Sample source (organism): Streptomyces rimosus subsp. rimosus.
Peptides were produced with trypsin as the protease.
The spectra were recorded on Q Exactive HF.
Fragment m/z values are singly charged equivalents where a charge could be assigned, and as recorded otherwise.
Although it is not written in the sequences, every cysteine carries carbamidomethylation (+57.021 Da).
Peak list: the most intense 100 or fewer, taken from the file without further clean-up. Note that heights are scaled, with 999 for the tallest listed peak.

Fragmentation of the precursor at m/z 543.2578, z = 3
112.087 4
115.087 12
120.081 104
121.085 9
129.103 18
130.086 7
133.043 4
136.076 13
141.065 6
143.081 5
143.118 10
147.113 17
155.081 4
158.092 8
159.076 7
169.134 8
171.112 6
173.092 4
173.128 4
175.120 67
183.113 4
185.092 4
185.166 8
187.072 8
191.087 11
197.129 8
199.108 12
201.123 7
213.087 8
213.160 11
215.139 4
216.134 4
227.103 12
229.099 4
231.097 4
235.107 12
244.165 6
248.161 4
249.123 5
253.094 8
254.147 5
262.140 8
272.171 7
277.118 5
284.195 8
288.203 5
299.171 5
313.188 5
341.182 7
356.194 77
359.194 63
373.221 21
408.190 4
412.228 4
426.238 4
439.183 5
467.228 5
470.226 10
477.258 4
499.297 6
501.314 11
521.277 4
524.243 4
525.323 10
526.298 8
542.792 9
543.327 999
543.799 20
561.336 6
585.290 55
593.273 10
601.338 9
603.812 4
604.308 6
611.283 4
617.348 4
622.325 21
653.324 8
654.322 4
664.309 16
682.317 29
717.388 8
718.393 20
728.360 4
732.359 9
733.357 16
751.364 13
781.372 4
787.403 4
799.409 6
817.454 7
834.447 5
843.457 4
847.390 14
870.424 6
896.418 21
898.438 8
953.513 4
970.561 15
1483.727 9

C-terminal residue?
K = lysine.

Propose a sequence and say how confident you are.
LTHDGSAVDFPEPDK (confidence 99%)

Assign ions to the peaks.
120.081 imm F, 359.194 y3, 585.290 y5, 682.317 b7, 896.418 b9, 129.103 y1-18, 147.113 y1, 664.309 b7-18, 847.390 y7, 470.226 y4-18, 593.273 b6-18, 121.085 imm F isotope, 732.359 y6, 262.140 y2, 197.129 b2-18, 130.086 y1-17, 341.182 y3-18, 467.228 b4, 439.183 PEPD internal, 215.139 b2, 781.372 b8, 524.243 b5, 611.283 b6, 654.322 a7

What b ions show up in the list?
b2, b4, b5, b6, b7, b8 and b9.

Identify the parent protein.
Aspartate-semialdehyde dehydrogenase (asd2, A0ABY3Z7M0), residues 182 to 196.

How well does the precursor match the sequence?
The theoretical value, m/z 543.2581, yields a relative error of -0.6 ppm.

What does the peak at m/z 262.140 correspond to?
m/z 262.140 = y2; the last 2 residues (DK), charge 1+.